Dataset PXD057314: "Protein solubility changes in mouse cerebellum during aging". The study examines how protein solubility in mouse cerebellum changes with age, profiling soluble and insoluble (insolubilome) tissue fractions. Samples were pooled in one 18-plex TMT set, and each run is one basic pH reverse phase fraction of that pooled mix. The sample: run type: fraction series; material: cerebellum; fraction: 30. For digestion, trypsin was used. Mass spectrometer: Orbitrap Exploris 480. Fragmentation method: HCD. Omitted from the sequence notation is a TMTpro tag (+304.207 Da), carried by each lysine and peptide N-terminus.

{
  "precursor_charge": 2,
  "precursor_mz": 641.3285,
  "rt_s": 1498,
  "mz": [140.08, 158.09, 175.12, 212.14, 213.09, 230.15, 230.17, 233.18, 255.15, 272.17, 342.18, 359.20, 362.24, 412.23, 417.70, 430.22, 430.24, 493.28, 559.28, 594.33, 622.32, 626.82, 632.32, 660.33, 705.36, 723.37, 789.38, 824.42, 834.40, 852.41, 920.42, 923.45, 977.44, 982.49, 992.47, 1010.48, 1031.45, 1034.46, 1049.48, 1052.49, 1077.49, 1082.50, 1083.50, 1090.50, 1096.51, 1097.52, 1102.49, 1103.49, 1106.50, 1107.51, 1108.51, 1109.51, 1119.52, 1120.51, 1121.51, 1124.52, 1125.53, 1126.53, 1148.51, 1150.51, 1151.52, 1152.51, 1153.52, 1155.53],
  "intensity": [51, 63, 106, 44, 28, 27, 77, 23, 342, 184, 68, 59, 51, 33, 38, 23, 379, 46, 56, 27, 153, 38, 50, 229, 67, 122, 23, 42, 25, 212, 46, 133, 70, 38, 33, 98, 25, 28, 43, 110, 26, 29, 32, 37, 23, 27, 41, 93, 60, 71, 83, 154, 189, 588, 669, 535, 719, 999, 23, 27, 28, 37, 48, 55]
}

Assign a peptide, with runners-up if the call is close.
GMETEASPR - very strong

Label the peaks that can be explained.
- y4, 430.24
- y2-NH3, 255.15
- y6, 660.33
- b5, 852.41
- y2, 272.17
- b3, 622.32
- b6, 923.45
- b4, 723.37
- y1, 175.12
- b7, 1010.48
- y3-NH3, 342.18
- b4-H2O, 705.36
- y1-NH3, 158.09
- y3, 359.20
- y5, 559.28
- b1, 362.24
- precursor-H2O++, 632.32
- b2, 493.28
- y8, 920.42
- a5, 824.42
- a7, 982.49
- b7-H2O, 992.47
- y4-H2O, 412.23
- a3, 594.33
- b5-H2O, 834.40
- y7, 789.38

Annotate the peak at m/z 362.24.
For m/z 362.24, the assignment is b1: the first residue (G), charge 1+.

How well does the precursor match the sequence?
Error +5.4 ppm vs. calculated m/z 641.3250.